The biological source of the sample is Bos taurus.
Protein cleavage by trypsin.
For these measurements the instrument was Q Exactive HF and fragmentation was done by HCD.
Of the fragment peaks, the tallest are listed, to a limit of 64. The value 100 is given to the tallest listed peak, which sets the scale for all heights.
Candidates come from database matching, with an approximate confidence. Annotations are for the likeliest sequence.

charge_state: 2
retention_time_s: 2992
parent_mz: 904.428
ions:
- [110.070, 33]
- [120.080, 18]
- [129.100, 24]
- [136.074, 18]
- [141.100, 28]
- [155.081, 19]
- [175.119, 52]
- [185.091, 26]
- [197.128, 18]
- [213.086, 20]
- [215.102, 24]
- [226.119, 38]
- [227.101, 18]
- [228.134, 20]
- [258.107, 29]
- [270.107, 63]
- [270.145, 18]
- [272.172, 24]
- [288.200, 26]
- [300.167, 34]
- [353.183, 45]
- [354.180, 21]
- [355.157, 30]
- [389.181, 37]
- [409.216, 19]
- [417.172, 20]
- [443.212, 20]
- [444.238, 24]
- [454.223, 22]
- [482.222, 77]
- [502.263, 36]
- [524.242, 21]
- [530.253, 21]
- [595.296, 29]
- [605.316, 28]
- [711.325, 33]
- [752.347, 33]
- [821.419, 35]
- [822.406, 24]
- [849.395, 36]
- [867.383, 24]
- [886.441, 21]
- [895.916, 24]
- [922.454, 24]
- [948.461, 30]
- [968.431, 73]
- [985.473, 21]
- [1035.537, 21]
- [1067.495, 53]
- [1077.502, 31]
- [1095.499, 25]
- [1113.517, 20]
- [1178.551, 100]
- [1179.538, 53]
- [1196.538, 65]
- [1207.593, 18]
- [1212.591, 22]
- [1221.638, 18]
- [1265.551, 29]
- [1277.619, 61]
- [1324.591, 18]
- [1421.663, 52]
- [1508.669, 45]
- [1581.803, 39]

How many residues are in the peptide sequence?
Residues: 15.

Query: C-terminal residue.
Arginine, written R.

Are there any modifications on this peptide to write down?
No, none to report.

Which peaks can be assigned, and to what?
136.074 = immonium Y, 175.119 = y1, 272.172 = a2, 300.167 = b2, 355.157 = PQE internal, 409.216 = y3, 454.223 = PQEV internal, 524.242 = y4, 595.296 = b5-NH3, 711.325 = y12++, 752.347 = y6, 822.406 = b7-H2O, 867.383 = y7, 895.916 = parent-NH3++, 968.431 = y8, 1067.495 = y9, 1178.551 = y10-H2O, 1179.538 = y10-NH3, 1196.538 = y10, 1324.591 = y11, 1421.663 = y12, 1508.669 = y13

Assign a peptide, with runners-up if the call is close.
LWSPQEVTDLDDAYR (confidence 99%)